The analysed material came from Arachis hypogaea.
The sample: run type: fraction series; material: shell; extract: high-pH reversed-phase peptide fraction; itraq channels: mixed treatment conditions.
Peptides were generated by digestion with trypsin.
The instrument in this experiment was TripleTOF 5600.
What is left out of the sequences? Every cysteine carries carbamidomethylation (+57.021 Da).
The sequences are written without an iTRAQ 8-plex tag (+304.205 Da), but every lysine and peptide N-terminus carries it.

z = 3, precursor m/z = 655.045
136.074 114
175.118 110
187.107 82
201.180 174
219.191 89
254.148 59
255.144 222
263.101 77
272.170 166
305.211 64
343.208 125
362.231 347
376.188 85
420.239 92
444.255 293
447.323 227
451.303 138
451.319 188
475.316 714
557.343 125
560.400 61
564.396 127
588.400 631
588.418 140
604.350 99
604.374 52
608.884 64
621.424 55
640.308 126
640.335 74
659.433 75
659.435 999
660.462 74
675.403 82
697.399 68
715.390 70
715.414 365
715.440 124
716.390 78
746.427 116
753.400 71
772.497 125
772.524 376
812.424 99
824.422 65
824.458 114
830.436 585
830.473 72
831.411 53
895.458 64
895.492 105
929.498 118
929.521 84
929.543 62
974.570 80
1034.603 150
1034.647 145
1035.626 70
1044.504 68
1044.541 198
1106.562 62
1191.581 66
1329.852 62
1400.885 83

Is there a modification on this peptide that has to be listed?
No, none to report.

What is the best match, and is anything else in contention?
GLIALFDVDGTLTAPR
Assignment confidence: 99%
Lower-ranked matches: none found

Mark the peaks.
175.118: y1
255.144: y2-NH3
263.101: internal-FD
272.170: y2
305.211: tag ion
343.208: y3
362.231: b1
444.255: y4
447.323: a2
475.316: b2
557.343: y5
560.400: a3
588.400: b3
659.435: b4
697.399: y7-H2O
715.414: y7
772.524: b5
812.424: y8-H2O
830.436: y8
929.498: y9
1034.603: b7
1044.541: y10
1191.581: y11

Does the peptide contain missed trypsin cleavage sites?
Count: 0.